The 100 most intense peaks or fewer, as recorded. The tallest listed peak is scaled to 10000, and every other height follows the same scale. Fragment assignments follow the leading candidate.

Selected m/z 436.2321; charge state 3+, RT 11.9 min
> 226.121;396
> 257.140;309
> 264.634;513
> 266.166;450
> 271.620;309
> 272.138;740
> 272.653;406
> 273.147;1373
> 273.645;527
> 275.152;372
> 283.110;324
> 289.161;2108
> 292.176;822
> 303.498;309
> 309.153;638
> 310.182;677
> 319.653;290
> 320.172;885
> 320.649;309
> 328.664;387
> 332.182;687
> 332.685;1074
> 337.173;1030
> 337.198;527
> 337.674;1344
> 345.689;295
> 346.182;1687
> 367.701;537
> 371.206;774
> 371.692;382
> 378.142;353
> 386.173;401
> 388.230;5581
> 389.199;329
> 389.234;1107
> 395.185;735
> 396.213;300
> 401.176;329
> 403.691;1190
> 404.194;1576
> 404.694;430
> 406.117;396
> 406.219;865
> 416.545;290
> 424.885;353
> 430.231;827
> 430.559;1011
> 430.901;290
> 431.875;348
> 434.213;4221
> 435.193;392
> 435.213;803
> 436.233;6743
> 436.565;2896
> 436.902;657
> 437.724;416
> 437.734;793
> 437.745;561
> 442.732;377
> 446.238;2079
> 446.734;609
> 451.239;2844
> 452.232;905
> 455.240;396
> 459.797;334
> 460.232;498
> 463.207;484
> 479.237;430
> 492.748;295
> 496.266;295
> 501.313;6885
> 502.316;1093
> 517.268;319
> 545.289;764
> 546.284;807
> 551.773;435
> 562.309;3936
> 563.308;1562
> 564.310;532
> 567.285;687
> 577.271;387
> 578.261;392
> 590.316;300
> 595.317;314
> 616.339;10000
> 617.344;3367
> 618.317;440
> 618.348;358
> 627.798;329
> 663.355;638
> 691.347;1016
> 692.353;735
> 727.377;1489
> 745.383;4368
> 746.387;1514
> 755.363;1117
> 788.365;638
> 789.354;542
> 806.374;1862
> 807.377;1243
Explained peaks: 289.161 y2 | 388.230 y3 | 501.313 y4 | 616.339 y5 | 745.383 y6 | 320.172 b2 | 434.213 b3 | 562.309 b4 | 691.347 b5 | 346.182 b5(2+) | 806.374 b6 | 403.691 b6(2+) | 460.232 b7(2+) | 272.138 y2-NH3 | 371.206 y3-NH3 | 727.377 y6-H2O | 567.285 y9-NH3(2+) | 272.653 b4-H2O(2+) | 273.147 b4-NH3(2+) | 337.173 b5-H2O(2+) | 788.365 b6-H2O | 789.354 b6-NH3 | 292.176 a2 | 406.219 a3 | 663.355 a5 | 430.231 prec-H2O(3+) | 430.559 prec-NH3(3+) | 436.233 prec(3+) | 389.234 y3 13C | 435.213 b3 13C | 436.565 prec(3+) 13C | 436.902 prec(3+) 13C2 | 502.316 y4 13C | 563.308 b4 13C | 564.310 b4 13C2 | 617.344 y5 13C | 618.348 y5 13C2 | 692.353 b5 13C | 746.387 y6 13C | 807.377 b6 13C
Interpretation: RYNKEDLVNR (99%)
Modifications: none | Chemical formula: C55H91N19O18 | Calculated mass: 1305.6789 Da | Mass error: -3.4 ppm | Explained intensity: 70% | Cleavages seen: 7 of 9 | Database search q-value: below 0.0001 | Residues whose order the peaks leave open: R1-Y2, N9-R10

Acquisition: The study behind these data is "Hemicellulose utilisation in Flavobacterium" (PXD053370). Species sampled: Flavobacterium sp. F52. Whole-cell proteomics of Flavobacterium strains grown on xyloglucan versus glucose as sole carbon source to identify the machinery for xyloglucan utilisation. Triplicate cultures were compared by label-free quantification, revealing an induced polysaccharide utilisation locus (XyGUL). Sample conditions: strain: DSM2064 (UW101); material: whole cells; medium: minimal A medium with xyloglucan. Protease for the digest: trypsin. The experiment used Orbitrap Fusion as its mass spectrometer.